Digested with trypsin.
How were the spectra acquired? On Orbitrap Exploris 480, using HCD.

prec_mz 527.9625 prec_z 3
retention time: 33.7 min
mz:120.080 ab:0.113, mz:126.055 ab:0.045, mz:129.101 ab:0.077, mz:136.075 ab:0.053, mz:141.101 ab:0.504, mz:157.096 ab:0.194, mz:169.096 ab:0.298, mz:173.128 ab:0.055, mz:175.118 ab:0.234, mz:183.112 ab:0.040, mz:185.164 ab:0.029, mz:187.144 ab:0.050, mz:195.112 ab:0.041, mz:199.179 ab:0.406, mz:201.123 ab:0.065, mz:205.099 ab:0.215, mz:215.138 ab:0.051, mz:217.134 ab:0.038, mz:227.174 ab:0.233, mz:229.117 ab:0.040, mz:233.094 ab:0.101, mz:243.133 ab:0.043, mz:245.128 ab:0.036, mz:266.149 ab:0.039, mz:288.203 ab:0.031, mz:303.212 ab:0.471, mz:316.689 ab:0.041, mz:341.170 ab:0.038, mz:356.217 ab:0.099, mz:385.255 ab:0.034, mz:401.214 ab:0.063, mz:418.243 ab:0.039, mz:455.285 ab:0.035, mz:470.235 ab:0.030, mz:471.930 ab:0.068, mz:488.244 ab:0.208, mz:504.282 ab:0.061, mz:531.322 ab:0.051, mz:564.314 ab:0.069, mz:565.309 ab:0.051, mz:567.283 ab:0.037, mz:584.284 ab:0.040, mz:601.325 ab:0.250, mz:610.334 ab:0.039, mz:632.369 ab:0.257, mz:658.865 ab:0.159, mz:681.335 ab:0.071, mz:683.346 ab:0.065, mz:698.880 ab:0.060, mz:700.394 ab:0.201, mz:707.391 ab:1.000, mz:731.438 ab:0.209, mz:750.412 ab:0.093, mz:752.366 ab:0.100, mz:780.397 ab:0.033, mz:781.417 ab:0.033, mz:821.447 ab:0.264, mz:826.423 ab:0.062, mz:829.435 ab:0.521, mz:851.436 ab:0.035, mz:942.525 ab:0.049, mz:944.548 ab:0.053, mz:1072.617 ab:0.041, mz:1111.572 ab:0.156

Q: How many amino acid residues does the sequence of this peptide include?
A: 14 residues long.

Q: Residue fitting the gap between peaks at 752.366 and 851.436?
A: For a gap of 99.070, the match is valine (V), with residue mass 99.068.

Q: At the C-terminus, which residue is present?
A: Residue: arginine (R).

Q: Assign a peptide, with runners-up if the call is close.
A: APPPFQNVVTLDKR
Assignment confidence: 99%

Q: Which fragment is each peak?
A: 120.08 (imm(F)), 141.10 (a2), 169.10 (b2), 173.13 (int. VT-28), 175.12 (y1), 183.11 (int. VT-18), 187.14 (int. TL-28), 195.11 (int. PP), 201.12 (int. VT), 215.14 (int. TL), 217.13 (int. PF-28), 229.12 (int. LD), 245.13 (int. PF), 266.15 (b3), 303.21 (y2), 316.69 (y5^2), 401.21 (y3-17), 470.24 (int. PPFQ), 471.93 (y12^3), 504.28 (y13^3), 531.32 (y4), 610.33 (y10^2), 632.37 (y5), 658.87 (y11^2), 681.34 (int. PPPFQN), 683.35 (int. PPFQNV), 698.88 (y12-17^2), 707.39 (y12^2), 731.44 (y6), 752.37 (b7), 851.44 (b8), 944.55 (y8)